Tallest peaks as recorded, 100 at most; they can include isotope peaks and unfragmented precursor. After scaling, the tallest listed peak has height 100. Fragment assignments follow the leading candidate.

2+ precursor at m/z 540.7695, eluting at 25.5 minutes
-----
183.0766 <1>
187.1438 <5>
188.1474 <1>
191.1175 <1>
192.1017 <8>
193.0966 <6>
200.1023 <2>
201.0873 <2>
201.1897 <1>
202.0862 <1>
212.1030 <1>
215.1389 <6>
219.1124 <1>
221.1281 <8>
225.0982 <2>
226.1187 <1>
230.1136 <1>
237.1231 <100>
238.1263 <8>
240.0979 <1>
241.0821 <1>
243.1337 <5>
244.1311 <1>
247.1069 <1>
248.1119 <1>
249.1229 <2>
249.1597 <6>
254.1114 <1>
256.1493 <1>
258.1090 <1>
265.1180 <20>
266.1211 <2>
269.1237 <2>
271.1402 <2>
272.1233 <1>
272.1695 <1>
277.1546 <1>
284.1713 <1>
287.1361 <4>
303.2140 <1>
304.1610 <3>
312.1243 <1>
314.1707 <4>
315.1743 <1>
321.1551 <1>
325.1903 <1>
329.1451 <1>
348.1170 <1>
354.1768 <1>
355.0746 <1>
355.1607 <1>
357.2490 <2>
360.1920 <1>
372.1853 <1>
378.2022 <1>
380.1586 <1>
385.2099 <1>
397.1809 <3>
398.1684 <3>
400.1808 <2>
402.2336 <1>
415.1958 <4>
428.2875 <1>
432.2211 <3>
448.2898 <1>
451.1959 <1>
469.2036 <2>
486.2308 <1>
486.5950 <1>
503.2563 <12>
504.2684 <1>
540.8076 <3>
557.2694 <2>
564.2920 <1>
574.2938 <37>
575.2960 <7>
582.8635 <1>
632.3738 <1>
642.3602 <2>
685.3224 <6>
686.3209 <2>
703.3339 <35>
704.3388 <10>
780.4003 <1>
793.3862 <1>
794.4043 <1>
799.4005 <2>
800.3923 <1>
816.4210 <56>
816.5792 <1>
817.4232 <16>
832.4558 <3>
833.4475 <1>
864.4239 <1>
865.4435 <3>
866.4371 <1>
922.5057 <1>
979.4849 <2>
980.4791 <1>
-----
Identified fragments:
mz,ion
304.1610,y2 +ER
432.2211,y3 +Q
503.2563,y4 +A
574.2938,y5 +A
703.3339,y6 +E
816.4210,y7 +L
979.4849,y8 +Y
265.1180,b2 +TY
378.2022,b3 +L
287.1361,y2-NH3
415.1958,y3-NH3
486.2308,y4-NH3
557.2694,y5-NH3
685.3224,y6-H2O
799.4005,y7-NH3
247.1069,b2-H2O
360.1920,b3-H2O
237.1231,a2
183.0766,int EA-H2O
200.1023,int AQ
201.0873,int EA
215.1389,int LE-CO
230.1136,int QE-CO
240.0979,int QE-H2O
243.1337,int LE
249.1597,int YL-CO
254.1114,int EAA-H2O
258.1090,int QE
271.1402,int AAQ
272.1233,int EAA
277.1546,int YL
314.1707,int LEA
329.1451,int AQE
385.2099,int LEAA
400.1808,int EAAQ
238.1263,a2 iso1
266.1211,b2 iso1
315.1743,int LEA iso1
575.2960,y5 iso1
686.3209,y6-H2O iso1
704.3388,y6 iso1
817.4232,y7 iso1
Likeliest peptide: TYLEAAQER (prob. 99%)
Modifications: none; Chemical formula: C46H73N13O17; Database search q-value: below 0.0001; Source protein: Clathrin heavy chain (LMXM_36_1630, E9AST4); Protein positions: 1467-1475; Taxon: Leishmania mexicana; Residues the ladder does not order: E8-R9

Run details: Sample species: Leishmania mexicana MHOM/GT/2001/U1103. Promastigotes extracted with 1% octylglucoside, then 1M NaCl; flagellar skeletons purified by sucrose gradient centrifugation; FASP tryptic digestion; LC-MS/MS on Q Exactive; label-free quantitation (SINQ). The sample: strain: MHOM/GT/2001/U1103 Cas9 T7; material: flagellar skeletons (axonemes) of promastigotes; genotype: parental (Cas9 T7); extract: detergent- and salt-insoluble flagellar skeleton fraction. The proteins underwent trypsin digestion. The measurements used Q Exactive as the mass spectrometer and HCD for fragmentation.